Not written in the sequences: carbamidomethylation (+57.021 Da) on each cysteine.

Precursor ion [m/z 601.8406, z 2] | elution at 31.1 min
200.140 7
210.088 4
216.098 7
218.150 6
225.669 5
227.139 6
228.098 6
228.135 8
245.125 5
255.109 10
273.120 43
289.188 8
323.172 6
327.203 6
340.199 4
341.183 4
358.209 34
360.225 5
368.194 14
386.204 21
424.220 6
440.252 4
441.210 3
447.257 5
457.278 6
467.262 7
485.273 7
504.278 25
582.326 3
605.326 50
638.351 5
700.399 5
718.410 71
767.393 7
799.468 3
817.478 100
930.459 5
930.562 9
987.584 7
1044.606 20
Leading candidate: SAGGIVLTGSAAAK
How sure: 99%
Competing matches: n/a
Calculated monoisotopic mass: 1201.6667 Da
Intensity explained: 88%
Backbone bonds with an ion: 11 of 13
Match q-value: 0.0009
Observed mass: 1201.667 Da
Peak assignments: 218.150 [y2]; 289.188 [y3]; 360.225 [y4]; 447.257 [y5]; 504.278 [y6]; 605.326 [y7]; 718.410 [y8]; 817.478 [y9]; 930.562 [y10]; 987.584 [y11]; 1044.606 [y12]; 216.098 [b3]; 273.120 [b4]; 386.204 [b5]; 485.273 [b6]; 200.140 [y2-H2O]; 700.399 [y8-H2O]; 799.468 [y9-H2O]; 255.109 [b4-H2O]; 368.194 [b5-H2O]; 467.262 [b6-H2O]; 245.125 [a4]; 358.209 [a5]; 457.278 [a6]; 228.135 [internal GGI]; 327.203 [internal GGIV]

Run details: Cleaved with trypsin. Setup: Orbitrap Exploris 480, HCD.